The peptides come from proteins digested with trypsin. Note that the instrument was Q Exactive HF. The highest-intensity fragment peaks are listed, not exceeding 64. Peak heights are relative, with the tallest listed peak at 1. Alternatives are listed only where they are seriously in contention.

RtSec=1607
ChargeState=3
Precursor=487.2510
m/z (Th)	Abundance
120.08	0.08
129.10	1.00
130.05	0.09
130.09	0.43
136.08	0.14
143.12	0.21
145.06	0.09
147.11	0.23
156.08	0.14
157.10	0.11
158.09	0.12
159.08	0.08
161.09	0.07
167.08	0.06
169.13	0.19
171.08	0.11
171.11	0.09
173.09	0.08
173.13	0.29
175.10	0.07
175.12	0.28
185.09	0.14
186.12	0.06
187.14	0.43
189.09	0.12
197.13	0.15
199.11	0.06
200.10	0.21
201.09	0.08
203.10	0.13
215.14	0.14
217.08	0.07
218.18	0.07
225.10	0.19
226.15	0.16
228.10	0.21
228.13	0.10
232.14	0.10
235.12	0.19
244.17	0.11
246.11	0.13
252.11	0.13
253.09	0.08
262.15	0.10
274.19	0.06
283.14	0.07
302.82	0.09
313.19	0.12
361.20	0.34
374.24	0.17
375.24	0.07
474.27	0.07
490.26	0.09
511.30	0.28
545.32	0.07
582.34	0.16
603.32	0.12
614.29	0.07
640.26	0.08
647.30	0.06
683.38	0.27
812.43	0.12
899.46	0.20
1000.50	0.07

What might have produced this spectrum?
SGTLTTSETAHNLK (very high)

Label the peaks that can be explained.
129.10 [y1-H2O], 130.09 [y1-NH3], 145.06 [b2], 147.11 [y1], 228.10 [b3-H2O], 246.11 [b3], 374.24 [y3], 511.30 [y4], 582.34 [y5], 683.38 [y6], 812.43 [y7], 899.46 [y8], 1000.50 [y9]

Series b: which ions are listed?
b2 and b3.